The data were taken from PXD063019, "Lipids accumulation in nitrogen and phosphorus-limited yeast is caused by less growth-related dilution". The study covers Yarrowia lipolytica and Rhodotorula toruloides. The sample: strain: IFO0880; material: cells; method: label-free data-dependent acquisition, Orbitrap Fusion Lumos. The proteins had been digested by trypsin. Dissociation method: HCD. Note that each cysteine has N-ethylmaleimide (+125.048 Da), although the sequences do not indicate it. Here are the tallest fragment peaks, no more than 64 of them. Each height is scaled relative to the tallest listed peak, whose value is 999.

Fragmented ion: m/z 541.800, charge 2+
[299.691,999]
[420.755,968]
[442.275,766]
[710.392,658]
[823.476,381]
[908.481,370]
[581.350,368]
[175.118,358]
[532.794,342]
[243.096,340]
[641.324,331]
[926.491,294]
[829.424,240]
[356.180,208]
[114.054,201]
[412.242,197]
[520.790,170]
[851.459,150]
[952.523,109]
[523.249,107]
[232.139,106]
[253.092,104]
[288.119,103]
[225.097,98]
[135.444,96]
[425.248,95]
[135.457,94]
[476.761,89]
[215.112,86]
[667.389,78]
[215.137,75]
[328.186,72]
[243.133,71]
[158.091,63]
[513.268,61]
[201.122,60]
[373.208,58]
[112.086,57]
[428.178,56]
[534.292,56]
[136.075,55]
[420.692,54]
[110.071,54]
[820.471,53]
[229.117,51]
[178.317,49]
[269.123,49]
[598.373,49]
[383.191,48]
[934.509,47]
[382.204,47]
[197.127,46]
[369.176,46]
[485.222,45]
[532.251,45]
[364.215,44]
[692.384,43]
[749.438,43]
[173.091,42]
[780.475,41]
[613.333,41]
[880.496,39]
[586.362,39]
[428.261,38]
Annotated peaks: y5^2 (299.691), y7^2 (420.755), y4 (442.275), y6-NH3 (710.392), y7-NH3 (823.476), b8 (908.481), y5-NH3 (581.350), y1 (175.118), prec-H2O^2 (532.794), b2 (243.096), b5 (641.324), b3 (356.180), b1 (114.054), y7-NH3^2 (412.242), b7 (851.459), y8-NH3 (952.523), y2 (232.139), y4-NH3 (425.248), y8-NH3^2 (476.761), y2-NH3 (215.112), internal EL-CO (215.137), a3 (328.186), internal EL (243.133), y1-NH3 (158.091), Imm-R-NH3 (112.086), y5 (598.373), b4 (485.222), y6^2 (364.215)
Match: (+42.01)-AELERPLGR - confident
Modified residues: acetylation on the N-terminus
Calculated mass: 1081.5880 Da
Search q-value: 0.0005